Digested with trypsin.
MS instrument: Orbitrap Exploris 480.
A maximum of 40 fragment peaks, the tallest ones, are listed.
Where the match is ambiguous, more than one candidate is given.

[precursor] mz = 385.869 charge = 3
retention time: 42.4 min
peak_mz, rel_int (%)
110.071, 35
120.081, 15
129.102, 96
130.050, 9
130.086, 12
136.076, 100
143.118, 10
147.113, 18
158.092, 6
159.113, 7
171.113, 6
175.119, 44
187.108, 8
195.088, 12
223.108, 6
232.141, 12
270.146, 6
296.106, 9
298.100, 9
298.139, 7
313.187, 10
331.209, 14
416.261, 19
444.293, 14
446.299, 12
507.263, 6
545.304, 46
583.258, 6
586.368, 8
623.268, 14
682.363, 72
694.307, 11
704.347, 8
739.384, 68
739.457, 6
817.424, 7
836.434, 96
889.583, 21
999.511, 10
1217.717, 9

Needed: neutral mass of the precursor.
Neutral mass = 3 × (m/z − 1.00728) = 1154.585 Da.

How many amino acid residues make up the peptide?
Its length is 11 residues.

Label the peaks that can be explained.
110.071: H immonium, 129.102: a2, 136.076: Y immonium, 143.118: int LG-28, 158.092: y1-17, 171.113: int LG, 175.119: y1, 195.088: int GH, 232.141: y2, 416.261: y4, 545.304: y5, 682.363: y6, 739.384: y7, 836.434: y8

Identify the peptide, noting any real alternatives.
GVYPGHEALGR
Estimated probability: 99%
Also possible: none